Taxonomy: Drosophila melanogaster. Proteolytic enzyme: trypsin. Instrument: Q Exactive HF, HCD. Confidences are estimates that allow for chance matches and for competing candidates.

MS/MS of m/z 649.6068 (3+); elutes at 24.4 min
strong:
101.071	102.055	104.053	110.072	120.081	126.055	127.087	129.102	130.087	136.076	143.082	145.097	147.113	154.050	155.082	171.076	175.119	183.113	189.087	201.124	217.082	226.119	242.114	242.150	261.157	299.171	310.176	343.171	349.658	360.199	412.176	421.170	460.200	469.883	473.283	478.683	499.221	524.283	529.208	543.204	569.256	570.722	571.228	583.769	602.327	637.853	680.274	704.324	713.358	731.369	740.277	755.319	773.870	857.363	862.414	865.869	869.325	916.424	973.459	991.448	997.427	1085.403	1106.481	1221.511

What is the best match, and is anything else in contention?
SEKDEHDDEMEELGQR, probability 99%

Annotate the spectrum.
imm. Q	101.071
imm. E	102.055
imm. M	104.053
imm. H	110.072
y1	175.119
a2	189.087
b2	217.082
int. LGQ	299.171
y3-NH3	343.171
y3	360.199
b7++	421.170
b4	460.200
y4	473.283
b8++	478.683
b9++	543.204
y5	602.327
y6-H2O	713.358
y6	731.369
y14-NH3++	857.363
y7	862.414
y14++	865.869
y8	991.448
b9	1085.403
y9	1106.481
y10	1221.511

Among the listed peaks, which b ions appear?
b2, b4, b7, b8 and b9.